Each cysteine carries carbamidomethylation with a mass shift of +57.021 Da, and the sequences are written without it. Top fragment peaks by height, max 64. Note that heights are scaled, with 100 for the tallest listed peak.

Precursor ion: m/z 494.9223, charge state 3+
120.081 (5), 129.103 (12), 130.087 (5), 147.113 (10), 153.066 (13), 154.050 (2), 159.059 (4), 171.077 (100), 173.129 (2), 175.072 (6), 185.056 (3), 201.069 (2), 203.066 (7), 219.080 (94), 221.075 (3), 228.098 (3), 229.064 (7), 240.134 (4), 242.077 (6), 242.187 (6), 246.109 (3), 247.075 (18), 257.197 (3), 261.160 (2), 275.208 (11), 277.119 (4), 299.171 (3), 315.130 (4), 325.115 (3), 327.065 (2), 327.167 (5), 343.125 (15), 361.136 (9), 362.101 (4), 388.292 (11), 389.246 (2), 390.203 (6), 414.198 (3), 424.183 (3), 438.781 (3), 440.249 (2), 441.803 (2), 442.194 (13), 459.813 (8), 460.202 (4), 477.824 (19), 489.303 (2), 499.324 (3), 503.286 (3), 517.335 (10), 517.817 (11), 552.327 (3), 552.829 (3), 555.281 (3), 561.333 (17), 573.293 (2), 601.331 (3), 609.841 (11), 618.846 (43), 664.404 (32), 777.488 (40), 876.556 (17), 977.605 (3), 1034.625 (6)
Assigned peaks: 147.113: y1, 275.208: y2, 388.292: y3, 517.335: y4, 664.404: y5, 777.488: y6, 389.246: y6^2+, 876.556: y7, 438.781: y7^2+, 977.605: y8, 489.303: y8^2+, 1034.625: y9, 517.817: y9^2+, 561.333: y10^2+, 618.846: y11^2+, 247.075: b2, 362.101: b3, 129.103: y1-H2O, 130.087: y1-NH3, 257.197: y2-H2O, 499.324: y4-H2O, 552.327: y10-H2O^2+, 609.841: y11-H2O^2+, 229.064: b2-H2O, 219.080: a2, 175.072: int DS-CO, 185.056: int DS-H2O, 203.066: int DS, 228.098: int SGT-H2O, 242.187: int IK, 246.109: int SGT, 261.160: int LF, 277.119: int FE, 361.136: int DSGT, 390.203: int LFE, 503.286: int LFEI, 120.081: imm. F, 552.829: y10-H2O^2+ isotope
Interpretation: DMDSGTVLFEIKK
Estimated confidence: confident, 99%
PTMs: none
Share of listed intensity explained: 66%
Backbone bonds with an ion: 11 of 12
Source protein: Protein unc-119 homolog A (UNC119, Q13432)
Position in protein: 95-107
Protein's organism: Homo sapiens

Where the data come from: The sample was taken from Homo sapiens. The peptides come from proteins digested with trypsin. Note that fragmentation was by HCD.